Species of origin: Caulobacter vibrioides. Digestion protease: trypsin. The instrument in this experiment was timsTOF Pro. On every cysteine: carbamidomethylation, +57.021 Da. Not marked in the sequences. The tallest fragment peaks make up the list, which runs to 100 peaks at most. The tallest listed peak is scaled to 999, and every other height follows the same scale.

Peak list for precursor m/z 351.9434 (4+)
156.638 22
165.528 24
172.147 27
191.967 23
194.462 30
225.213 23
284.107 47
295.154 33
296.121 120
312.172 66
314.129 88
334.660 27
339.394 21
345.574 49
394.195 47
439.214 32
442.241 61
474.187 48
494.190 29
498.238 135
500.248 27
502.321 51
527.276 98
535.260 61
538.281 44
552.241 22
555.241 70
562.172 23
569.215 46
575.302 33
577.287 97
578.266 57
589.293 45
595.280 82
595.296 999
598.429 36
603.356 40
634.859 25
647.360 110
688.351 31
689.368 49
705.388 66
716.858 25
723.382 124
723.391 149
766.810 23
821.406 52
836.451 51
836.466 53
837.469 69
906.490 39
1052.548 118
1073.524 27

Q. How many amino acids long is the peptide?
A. Residue count: 13.

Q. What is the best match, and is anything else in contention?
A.
  VGVPSEIKPGEHR (99%)

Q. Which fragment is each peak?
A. 498.238 = y4 | 595.296 = y5 | 723.391 = y6 | 836.466 = y7 | 1052.548 = y9 | 575.302 = y10^2 | 295.154 = y2-NH3 | 577.287 = y5-H2O | 578.266 = y5-NH3 | 705.388 = y6-H2O

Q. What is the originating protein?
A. Alanine dehydrogenase (ald, A0A290MZD8), residues 3 to 15; it is shared, with other genes numbering 1.

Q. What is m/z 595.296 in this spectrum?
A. The ion y5 accounts for m/z 595.296: the last 5 residues (PGEHR), charge 1+.

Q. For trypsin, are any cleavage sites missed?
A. Zero.

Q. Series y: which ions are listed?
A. y4, y5, y6, y7, y9 and y10.